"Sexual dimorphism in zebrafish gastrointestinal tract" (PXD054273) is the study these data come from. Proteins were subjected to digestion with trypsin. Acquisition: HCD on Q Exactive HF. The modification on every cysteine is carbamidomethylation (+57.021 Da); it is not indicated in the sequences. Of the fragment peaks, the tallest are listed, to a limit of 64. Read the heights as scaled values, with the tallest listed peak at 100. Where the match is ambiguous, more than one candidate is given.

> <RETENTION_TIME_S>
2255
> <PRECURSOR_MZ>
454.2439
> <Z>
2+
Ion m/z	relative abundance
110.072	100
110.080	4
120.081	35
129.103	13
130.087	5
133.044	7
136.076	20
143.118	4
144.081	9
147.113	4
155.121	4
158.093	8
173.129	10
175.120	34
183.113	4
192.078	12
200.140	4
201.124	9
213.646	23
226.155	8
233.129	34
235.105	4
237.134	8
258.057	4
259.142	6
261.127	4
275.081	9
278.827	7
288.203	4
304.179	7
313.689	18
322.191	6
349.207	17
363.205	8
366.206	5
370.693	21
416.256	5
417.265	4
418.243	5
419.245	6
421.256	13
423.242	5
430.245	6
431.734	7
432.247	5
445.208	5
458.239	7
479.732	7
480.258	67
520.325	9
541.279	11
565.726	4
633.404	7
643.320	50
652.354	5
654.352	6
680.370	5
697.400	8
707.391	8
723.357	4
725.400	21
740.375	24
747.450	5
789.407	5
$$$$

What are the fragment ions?
175.120 → y_1 +R
322.191 → y_2 +F
421.256 → y_3 +V
520.325 → y_4 +V
633.404 → y_5 +L
747.450 → y_6 +N
275.081 → b_2 +CN
158.093 → y_1-NH3
304.179 → y_2-H2O
258.057 → b_2-NH3
133.044 → a_1
120.081 → imm. F

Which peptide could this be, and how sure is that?
CNLVVFR
Est. probability: 0.99

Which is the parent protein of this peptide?
MANSC domain-containing protein 1 isoform X1 (mansc1, A0A8M2BGF9), residues 77 to 83.